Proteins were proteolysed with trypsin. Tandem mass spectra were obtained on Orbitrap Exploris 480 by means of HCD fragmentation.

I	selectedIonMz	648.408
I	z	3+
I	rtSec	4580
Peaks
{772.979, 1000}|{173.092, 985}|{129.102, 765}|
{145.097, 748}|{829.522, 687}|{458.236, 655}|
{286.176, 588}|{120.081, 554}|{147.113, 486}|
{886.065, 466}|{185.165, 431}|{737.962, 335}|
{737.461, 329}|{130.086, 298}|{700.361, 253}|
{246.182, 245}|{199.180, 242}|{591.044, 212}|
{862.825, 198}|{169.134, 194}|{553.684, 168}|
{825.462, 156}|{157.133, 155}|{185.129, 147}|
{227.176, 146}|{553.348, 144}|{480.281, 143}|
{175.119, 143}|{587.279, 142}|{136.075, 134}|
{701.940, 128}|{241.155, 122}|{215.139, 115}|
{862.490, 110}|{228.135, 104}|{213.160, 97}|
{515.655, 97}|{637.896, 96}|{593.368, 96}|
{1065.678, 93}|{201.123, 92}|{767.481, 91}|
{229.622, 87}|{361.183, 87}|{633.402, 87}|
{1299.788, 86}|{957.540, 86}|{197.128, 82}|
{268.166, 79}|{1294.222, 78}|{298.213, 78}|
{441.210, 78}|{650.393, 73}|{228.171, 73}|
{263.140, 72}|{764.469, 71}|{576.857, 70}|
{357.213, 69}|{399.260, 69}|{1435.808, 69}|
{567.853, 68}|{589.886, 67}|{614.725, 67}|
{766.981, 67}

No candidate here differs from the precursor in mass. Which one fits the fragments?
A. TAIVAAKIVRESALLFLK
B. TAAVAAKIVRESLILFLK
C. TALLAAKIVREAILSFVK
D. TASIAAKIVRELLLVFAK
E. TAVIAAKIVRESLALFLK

Candidate C. Count the b and y ions that match: 6 for A, 3 for B, 14 for C, 3 for D and 4 for E.

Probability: 99%
Fragment matches: Imm-F (120.08), y1-H2O (129.10), y1-NH3 (130.09), a2 (145.10), y1 (147.11), AL-CO internal (157.13), b2 (173.09), AL internal (185.13), IV-CO internal (185.17), y3²⁺ (197.13), LL-CO internal (199.18), LS internal (201.12), IV internal (213.16), LL internal (227.18), y2-H2O (228.17), y2 (246.18), b3-H2O (268.17), b3 (286.18), ALL internal (298.21), b4 (399.26), y4 (480.28), y15³⁺ (553.35), y15³⁺ isotope (553.68), y16³⁺ (591.04), y5 (593.37), y17³⁺ (614.73), y11²⁺ (637.90), y12²⁺ (701.94), y13²⁺ (737.46), y13²⁺ isotope (737.96), y14-NH3²⁺ (764.47), b15-H2O²⁺ (766.98), b15-H2O²⁺ isotope (767.48), y14²⁺ (772.98), y15²⁺ (829.52), y16²⁺ (886.07)